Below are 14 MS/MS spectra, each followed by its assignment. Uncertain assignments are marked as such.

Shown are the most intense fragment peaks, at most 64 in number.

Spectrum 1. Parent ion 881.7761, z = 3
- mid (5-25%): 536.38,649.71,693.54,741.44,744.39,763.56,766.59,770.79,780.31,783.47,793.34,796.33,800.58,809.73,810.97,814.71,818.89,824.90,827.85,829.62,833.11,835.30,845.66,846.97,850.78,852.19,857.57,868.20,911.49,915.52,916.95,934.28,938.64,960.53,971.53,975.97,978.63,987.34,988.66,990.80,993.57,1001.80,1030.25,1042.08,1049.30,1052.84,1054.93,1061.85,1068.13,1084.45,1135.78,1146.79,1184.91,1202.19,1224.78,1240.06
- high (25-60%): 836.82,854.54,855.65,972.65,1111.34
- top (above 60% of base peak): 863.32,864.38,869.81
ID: GTAVNVQAMVFGNMGLDSGTGVLFTR as its M+1 isotope
Confidence: 0.50
Peak annotations: y4+ at 536.38, b8+ at 741.44, y7+ at 793.34, y16++ at 836.82, b10+ at 971.53, b20++ at 975.97

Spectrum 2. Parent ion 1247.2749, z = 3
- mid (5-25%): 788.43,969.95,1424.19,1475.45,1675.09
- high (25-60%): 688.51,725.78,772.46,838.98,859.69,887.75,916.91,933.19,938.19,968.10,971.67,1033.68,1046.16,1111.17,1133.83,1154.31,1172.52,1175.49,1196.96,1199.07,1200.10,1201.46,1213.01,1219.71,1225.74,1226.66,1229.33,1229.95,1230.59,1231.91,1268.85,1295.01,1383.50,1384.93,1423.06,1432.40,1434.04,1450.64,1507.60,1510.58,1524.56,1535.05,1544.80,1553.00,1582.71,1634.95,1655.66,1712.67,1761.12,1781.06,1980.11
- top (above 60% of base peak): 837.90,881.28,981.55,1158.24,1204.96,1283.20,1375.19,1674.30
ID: SFDNLDNWREEFLIQASPSDPENFPFIVLGNK as its M+1 isotope
Confidence: 0.25
Not ruled out: SFDNLDNWREEFLIQASPSDPEN(deam)FPFIVLGNK, 0.25
Peak annotations for the leading candidate: y15++ at 837.90, y16++ at 881.28, y8+ at 887.75, y17++ or y24+++ at 916.91, b17++ at 1033.68, b21++ or y22++ at 1231.91, y12+ at 1375.19, b25++ at 1475.45, y26++ at 1524.56, y15+ at 1674.30, y16+ at 1761.12

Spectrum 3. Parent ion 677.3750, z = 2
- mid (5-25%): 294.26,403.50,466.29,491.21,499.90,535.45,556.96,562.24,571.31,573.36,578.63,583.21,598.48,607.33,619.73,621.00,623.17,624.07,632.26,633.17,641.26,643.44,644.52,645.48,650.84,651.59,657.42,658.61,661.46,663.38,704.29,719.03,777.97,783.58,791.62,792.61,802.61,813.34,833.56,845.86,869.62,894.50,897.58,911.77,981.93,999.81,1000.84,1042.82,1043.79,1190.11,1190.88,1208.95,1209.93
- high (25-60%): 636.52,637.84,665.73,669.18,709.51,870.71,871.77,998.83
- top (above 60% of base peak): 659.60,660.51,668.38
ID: Q(deam)LLQSFTQLFK
Confidence: 0.50
Not ruled out: QLLQ(deam)SFTQLFK, 0.45
Peak annotations for the leading candidate: y2+ at 294.26, b4-H2O+ at 466.29, y8++ at 499.90, y4+ at 535.45, b5+ at 571.31, y5+ at 636.52, p-H2O++ at 668.38, y6+ at 783.58, b7-NH3+ at 802.61, y7+ at 870.71, y8-NH3+ at 981.93, y8+ at 998.83, y8+ M+1 at 999.81

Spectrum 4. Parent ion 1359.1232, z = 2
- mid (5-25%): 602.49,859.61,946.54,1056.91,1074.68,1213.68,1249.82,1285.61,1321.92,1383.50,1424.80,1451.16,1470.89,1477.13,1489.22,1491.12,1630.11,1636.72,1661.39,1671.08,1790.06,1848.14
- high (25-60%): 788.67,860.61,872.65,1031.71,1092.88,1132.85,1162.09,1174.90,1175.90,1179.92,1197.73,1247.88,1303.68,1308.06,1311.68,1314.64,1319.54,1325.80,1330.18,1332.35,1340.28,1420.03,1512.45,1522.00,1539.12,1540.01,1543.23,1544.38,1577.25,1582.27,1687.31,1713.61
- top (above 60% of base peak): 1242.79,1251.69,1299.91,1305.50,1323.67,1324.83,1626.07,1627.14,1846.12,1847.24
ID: DALTTEQLGYSYQDTGDAWASARPT
Confidence: 0.90
Peak annotations: y6+ at 602.49, y7+ at 788.67, y8+ at 859.61, b8+ at 872.65, y10+ at 1031.71, b10-H2O+ at 1074.68, b10+ at 1092.88, y11+ at 1132.85, b11+ at 1179.92, y12+ at 1247.88, b24++ at 1299.91, b13+ at 1470.89, y14+ at 1539.12, y14+ M+1 at 1540.01, y15+ at 1626.07, y15+ M+1 at 1627.14, y17+ at 1846.12, y17+ M+1 at 1847.24

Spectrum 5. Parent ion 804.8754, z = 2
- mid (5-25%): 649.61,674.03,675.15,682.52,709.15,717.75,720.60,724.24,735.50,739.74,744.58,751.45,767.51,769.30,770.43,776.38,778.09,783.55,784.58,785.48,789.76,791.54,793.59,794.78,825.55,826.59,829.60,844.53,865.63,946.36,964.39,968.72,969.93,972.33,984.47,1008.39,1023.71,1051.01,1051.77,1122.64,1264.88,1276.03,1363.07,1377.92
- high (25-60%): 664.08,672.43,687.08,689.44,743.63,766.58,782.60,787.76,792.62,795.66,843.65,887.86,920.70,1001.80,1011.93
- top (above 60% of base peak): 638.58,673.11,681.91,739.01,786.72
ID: EDNNLSAVEYELVN
Confidence: 0.95
Peak annotations: y6+ at 766.58, y6+ M+1 at 767.51, p-H2O++ at 795.66, b8-H2O+ at 825.55, b8-NH3+ at 826.59, b8+ at 843.65, b8+ M+1 at 844.53, y7+ at 865.63, y9+ at 1023.71, b11+ at 1264.88, b12+ at 1377.92

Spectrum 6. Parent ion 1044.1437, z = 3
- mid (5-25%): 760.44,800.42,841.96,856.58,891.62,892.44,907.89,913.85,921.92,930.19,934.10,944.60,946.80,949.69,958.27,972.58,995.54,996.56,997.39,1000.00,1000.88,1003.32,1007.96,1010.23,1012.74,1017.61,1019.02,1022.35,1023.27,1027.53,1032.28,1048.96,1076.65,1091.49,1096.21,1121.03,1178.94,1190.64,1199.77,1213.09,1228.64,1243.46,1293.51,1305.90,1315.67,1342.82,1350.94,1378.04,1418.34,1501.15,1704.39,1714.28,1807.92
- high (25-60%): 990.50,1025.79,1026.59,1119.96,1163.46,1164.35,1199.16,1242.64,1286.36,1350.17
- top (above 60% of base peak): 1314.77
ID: ASDSAAGSSASGSDPAVLAN(deam)ASDVSHFGYFQR
Confidence: 0.60
Not ruled out: ASDSAAGSSASGSDPAVLANASDVSHFGYFQ(deam)R, 0.15
Peak annotations for the leading candidate: b11+ at 892.44, y18++ at 990.50, y20++ at 1091.49, y21++ at 1119.96, y22++ at 1163.46, y23++ at 1199.16, y24++ at 1242.64, y25++ at 1286.36, y26++ at 1314.77, y11+ at 1342.82, y27++ at 1350.17

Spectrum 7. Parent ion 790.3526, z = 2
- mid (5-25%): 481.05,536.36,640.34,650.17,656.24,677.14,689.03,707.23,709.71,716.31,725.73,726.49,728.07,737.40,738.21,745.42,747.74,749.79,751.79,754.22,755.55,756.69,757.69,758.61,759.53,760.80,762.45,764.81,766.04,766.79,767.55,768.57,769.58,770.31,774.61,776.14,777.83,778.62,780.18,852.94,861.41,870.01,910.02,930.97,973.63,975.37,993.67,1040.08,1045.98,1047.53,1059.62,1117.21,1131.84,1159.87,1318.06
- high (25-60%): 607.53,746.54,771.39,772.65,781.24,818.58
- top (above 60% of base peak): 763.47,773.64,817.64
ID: no peptide assigned

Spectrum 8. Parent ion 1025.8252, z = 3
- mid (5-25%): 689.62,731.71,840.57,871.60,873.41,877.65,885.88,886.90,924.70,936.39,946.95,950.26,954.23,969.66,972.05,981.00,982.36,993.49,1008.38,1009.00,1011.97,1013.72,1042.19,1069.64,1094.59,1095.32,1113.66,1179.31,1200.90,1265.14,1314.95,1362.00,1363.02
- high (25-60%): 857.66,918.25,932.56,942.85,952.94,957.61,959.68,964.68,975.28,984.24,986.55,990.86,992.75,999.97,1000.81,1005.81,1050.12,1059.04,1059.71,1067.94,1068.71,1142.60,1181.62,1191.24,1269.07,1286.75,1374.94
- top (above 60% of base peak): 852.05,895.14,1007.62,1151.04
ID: NEGFVEVLAAQQSPEN(deam)PNWFQGTADAVR
Confidence: 0.20
Not ruled out: NEGFVEVLAAQQSPENPN(deam)WFQGTADAVR, 0.15
Peak annotations for the leading candidate: y7+ at 689.62, y15++ at 852.05, b8-NH3+ at 871.60, b9+ or y17++ at 959.68, y9+ at 964.68, b10-NH3+ at 1013.72, y19++ at 1059.04, y20++ at 1094.59, y21++ or y10+ at 1151.04, y22++ at 1200.90, b12+ at 1286.75, y24++ at 1314.95, y12+ at 1362.00, y12+ M+1 at 1363.02

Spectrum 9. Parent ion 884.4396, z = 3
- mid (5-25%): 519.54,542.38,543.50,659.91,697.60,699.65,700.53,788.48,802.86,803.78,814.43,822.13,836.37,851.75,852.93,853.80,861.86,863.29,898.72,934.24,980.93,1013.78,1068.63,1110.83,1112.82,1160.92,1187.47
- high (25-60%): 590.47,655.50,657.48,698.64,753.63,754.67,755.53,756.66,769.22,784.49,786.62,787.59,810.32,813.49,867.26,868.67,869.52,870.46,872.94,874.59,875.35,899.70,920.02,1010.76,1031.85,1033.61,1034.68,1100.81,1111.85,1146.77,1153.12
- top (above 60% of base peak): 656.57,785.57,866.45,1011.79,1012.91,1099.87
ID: ALEQEEIGYLSTW(diox)PEALVAWWK
Confidence: 0.35
Peak annotations: y3+ at 519.54, y4+ at 590.47, b6+ at 700.53, y12++ at 753.63, y13++ at 810.32, b7+ at 813.49, b7+ M+1 at 814.43, y15++ at 920.02, b18++ at 1031.85, b9+ at 1033.61, b9+ M+1 at 1034.68, y9+ at 1099.87, y9+ M+1 at 1100.81, b10+ at 1146.77

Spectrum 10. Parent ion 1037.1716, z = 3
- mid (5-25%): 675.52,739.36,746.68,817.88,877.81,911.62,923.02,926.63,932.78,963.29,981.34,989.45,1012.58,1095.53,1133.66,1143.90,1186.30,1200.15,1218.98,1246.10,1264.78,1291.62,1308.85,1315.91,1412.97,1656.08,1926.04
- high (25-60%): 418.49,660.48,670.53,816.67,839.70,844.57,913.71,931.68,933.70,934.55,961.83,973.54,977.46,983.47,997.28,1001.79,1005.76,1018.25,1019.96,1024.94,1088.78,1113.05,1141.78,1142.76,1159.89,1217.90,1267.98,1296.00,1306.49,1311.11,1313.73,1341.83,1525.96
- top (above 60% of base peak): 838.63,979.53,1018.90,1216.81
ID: NFAGEAEDVPIFSTSLAYGVYMAVSSNLR as its M+1 isotope
Confidence: 0.50
Not ruled out: N(deam)FAGEAEDVPIFSTSLAYGVYMAVSSNLR, 0.05
Peak annotations for the leading candidate: y6+ at 675.52, y18++ at 983.47, b10-H2O+ at 1012.58, y20++ at 1088.78, y24++ at 1296.00, b25++ at 1311.11

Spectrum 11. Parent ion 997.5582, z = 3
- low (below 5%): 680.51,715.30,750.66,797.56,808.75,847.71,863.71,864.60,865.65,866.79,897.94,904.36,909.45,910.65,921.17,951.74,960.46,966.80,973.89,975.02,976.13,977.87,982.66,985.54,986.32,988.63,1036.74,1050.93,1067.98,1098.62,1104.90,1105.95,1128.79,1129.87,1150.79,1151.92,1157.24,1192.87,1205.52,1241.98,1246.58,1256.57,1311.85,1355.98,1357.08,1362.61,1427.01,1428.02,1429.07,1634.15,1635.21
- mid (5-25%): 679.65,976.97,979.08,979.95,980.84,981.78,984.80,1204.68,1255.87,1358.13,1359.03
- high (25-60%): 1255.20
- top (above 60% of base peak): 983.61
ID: GPNTITPDILKPDVTAPGVQILAAW(kyn)TGLK
Confidence: 0.80
Peak annotations: y6+ at 679.65, y6+ M+1 at 680.51, y7+ at 750.66, y8+ at 863.71, y8+ M+1 at 864.60, y18++ at 921.17, y21++ at 1098.62, y10+ at 1104.90, y10+ M+1 at 1105.95, y23++ at 1204.68, y24++ at 1255.20, y13+ or b27-NH3++ at 1358.13, b16+ at 1634.15, b16+ M+1 at 1635.21

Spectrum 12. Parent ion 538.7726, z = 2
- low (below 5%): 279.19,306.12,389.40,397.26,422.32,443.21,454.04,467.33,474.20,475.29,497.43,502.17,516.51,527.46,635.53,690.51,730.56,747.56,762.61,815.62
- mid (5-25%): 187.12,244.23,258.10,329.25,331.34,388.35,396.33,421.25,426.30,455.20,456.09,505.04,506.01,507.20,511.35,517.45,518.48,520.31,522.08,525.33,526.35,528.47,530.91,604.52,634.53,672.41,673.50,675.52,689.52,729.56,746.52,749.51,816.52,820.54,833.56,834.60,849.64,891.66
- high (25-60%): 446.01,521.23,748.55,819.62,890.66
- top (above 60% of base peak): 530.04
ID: GEAANVFGSPK
Confidence: 0.99
Peak annotations: b2+ at 187.12, y2+ at 244.23, b4+ at 329.25, y3+ at 331.34, y4+ at 388.35, y4+ M+1 at 389.40, b5-NH3+ at 426.30, b5+ at 443.21, y9++ at 446.01, y5-H2O+ at 517.45, b6-NH3+ at 525.33, p-H2O++ at 530.04, y6+ at 634.53, y6+ M+1 at 635.53, b7-NH3+ at 672.41, b7-NH3+ M+1 at 673.50, b7+ at 689.52, b7+ M+1 at 690.51, b8-NH3+ at 729.56, b8+ at 746.52, b8+ M+1 at 747.56, y7+ at 748.55, y7+ M+1 at 749.51, b9-H2O+ at 815.62, b9-NH3+ at 816.52, y8+ at 819.62, y8+ M+1 at 820.54, b9+ at 833.56, b9+ M+1 at 834.60, y9+ at 890.66, y9+ M+1 at 891.66

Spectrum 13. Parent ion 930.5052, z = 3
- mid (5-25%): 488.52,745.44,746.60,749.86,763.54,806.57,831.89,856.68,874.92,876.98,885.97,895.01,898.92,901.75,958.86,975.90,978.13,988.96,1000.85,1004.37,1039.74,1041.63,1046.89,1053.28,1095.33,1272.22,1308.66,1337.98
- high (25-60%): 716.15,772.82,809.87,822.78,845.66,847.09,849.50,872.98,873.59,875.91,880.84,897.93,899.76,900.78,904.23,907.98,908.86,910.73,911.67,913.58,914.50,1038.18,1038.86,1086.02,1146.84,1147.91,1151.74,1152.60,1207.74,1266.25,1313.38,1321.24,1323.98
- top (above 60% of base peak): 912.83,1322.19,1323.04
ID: unassigned

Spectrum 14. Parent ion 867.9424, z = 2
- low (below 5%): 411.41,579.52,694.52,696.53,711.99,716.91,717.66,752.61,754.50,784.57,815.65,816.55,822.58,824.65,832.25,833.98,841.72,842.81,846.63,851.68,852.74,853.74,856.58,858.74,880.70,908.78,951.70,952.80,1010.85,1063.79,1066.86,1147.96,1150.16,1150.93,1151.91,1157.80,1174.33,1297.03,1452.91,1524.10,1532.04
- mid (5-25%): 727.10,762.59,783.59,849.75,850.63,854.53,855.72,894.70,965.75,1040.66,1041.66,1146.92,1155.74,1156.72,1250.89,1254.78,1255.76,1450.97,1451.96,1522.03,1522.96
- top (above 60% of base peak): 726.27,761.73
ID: LVAPVVDWASEEYAGK as its M+1 isotope
Confidence: 0.99
Peak annotations: b6+ at 579.52, b7+ at 694.52, y6+ at 696.53, y13++ at 726.27, y14++ at 761.73, y7+ at 783.59, y7+ M+1 at 784.57, y8+ at 854.53, p-H2O++ at 858.74, b8+ at 880.70, b9+ at 951.70, b9+ M+1 at 952.80, y9+ at 1040.66, y9+ M+1 at 1041.66, y10+ at 1155.74, y10+ M+1 at 1156.72, y11+ at 1254.78, y11+ M+1 at 1255.76, y13+ at 1450.97, y13+ M+1 at 1451.96, y14+ at 1522.03, y14+ M+1 at 1522.96

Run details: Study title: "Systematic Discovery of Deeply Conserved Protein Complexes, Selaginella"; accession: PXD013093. The material is from Selaginella moellendorffii. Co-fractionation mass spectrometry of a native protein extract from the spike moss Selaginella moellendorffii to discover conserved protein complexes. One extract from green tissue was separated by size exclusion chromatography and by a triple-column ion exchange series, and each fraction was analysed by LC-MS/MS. Proteins were cut into peptides with trypsin. Instrument of acquisition: Orbitrap Fusion Lumos. Low-resolution MS/MS; allow 0.5 m/z on fragment masses.